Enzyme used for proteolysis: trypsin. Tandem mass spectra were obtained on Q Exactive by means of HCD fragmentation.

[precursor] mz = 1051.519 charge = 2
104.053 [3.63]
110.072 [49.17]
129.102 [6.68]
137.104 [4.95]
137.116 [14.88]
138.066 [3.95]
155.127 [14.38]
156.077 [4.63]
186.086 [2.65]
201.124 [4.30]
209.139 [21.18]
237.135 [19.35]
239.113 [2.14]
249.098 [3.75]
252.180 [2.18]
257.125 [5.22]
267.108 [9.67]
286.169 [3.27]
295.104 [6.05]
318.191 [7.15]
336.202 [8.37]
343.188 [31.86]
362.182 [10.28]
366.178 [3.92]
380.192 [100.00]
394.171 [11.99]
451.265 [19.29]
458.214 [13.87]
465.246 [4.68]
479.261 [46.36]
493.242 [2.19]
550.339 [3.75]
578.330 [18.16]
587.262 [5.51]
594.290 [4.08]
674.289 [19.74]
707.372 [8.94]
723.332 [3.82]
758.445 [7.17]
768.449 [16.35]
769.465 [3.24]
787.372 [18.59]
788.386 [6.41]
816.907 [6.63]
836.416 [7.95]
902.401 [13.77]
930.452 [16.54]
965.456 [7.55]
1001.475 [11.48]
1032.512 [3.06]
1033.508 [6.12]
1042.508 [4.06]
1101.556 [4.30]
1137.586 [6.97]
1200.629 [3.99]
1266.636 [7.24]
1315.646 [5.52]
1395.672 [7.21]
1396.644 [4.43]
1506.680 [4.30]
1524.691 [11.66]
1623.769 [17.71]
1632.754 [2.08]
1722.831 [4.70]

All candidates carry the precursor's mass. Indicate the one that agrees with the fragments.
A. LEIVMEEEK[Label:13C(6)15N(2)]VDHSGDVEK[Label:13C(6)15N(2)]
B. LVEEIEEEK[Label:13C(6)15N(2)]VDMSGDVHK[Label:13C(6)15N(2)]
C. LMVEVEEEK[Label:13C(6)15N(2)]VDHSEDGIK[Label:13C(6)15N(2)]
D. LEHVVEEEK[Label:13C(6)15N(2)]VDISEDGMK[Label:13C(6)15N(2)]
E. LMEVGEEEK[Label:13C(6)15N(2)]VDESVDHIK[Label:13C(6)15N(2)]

Candidate D, LEHVVEEEK[Label:13C(6)15N(2)]VDISEDGMK[Label:13C(6)15N(2)].

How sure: 99%
Explained peaks: b3 = 380.192; imm H = 110.072; b4 = 479.261; y3 = 343.188; internal-HV-CO = 209.139; y6 = 674.289; internal-HV = 237.135; a4 = 451.265; y7 = 787.372; b5 = 578.330; y14 = 1623.769; y16++ = 930.452; y1-H2O = 137.116; y1 = 155.127; y4 = 458.214; y8 = 902.401; y13 = 1524.691; y9 = 1001.475; b3-H2O = 362.182; internal-EH = 267.108; b6 = 707.372; internal-HVV = 336.202; b7 = 836.416; b8 = 965.456; y11 = 1266.636; y12 = 1395.672; y10 = 1137.586; b11 = 1315.646; y5 = 587.262; y15 = 1722.831; internal-EHVV = 465.246; b9 = 1101.556; internal-IS = 201.124; y13-H2O = 1506.680; precursor-H2O++ = 1042.508; b10 = 1200.629; internal-EHV = 366.178; internal-EH-H2O = 249.098; imm M = 104.053; y2 = 286.169; internal-EH-CO = 239.113